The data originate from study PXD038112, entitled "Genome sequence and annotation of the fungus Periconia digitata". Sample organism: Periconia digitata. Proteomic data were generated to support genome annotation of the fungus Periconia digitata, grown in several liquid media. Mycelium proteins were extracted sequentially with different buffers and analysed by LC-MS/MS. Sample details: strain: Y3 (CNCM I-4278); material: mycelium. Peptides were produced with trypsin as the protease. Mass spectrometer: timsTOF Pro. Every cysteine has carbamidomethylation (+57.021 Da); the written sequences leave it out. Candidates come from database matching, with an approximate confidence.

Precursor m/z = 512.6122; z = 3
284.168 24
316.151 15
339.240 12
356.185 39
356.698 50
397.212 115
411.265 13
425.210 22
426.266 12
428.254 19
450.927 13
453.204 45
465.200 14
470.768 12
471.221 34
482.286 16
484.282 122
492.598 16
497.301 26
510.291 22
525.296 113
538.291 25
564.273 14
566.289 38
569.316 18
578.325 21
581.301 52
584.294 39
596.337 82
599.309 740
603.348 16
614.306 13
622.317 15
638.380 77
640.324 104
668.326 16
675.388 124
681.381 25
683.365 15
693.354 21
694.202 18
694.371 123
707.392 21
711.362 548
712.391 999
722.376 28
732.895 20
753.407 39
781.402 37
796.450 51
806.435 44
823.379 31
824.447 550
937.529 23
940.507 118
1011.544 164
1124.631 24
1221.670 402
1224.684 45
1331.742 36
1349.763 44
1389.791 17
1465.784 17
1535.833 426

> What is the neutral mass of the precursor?
1534.815 Da, calculated as (m/z − 1.00728) × 3.

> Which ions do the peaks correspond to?
284.168 -> y_2, 484.282 -> y_4, 599.309 -> y_5, 712.391 -> y_6, 356.698 -> y_6²⁺, 940.507 -> y_8, 1011.544 -> y_9, 1124.631 -> y_10, 1221.670 -> y_11, 1349.763 -> y_12, 675.388 -> y_12²⁺, 732.895 -> y_13²⁺, 525.296 -> b_5, 596.337 -> b_6, 711.362 -> b_7, 356.185 -> b_7²⁺, 824.447 -> b_8, 937.529 -> b_9, 581.301 -> y_5-H2O, 694.371 -> y_6-H2O, 1331.742 -> y_12-H2O, 578.325 -> b_6-H2O, 693.354 -> b_7-H2O, 806.435 -> b_8-H2O, 497.301 -> a_5, 683.365 -> a_7, 796.450 -> a_8, 1535.833 -> prec, 453.204 -> int(DSLH), 510.291 -> int(PIADI)

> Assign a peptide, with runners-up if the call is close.
ADKPIADIIDSLHK - near certain, 99%

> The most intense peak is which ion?
m/z 712.391: y_6, the last 6 residues (IDSLHK), charge 1+.

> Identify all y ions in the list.
y2, y4, y5, y6, y8, y9, y10, y11, y12 and y13.

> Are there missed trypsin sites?
None present.